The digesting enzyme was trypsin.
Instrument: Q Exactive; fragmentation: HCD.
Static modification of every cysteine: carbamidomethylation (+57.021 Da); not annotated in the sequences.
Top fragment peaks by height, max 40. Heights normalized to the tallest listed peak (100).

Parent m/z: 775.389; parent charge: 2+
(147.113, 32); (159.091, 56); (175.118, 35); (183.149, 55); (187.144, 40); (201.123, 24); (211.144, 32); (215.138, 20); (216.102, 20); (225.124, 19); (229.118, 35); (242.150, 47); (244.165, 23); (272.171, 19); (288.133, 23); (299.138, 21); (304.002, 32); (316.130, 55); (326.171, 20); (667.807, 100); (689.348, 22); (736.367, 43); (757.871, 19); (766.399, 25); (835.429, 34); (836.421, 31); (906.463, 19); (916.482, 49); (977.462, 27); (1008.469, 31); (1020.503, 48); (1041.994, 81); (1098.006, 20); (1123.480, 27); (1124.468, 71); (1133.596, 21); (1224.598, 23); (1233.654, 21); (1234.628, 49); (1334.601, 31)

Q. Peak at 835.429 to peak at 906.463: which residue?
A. The separation is 71.034, consistent with alanine (A) at residue mass 71.037.

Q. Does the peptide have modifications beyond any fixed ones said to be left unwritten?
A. No.

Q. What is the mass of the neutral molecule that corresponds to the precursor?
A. 1548.763 Da; that is (m/z − 1.00728) times 2.

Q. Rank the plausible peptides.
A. WETLNAVTSSWQK
Match probability: 0.99

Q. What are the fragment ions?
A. immonium W at 159.09; b2 at 316.13; y11 at 1234.63; y9 at 1020.50; y6 at 736.37; y7 at 835.43; y1 at 147.11; a2 at 288.13; y10 at 1133.60; y8 at 906.46

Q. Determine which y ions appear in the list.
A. y1, y6, y7, y8, y9, y10 and y11.

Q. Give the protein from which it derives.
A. Utrophin (UTRN, A0AAA9TJR2), residues 2677 to 2689.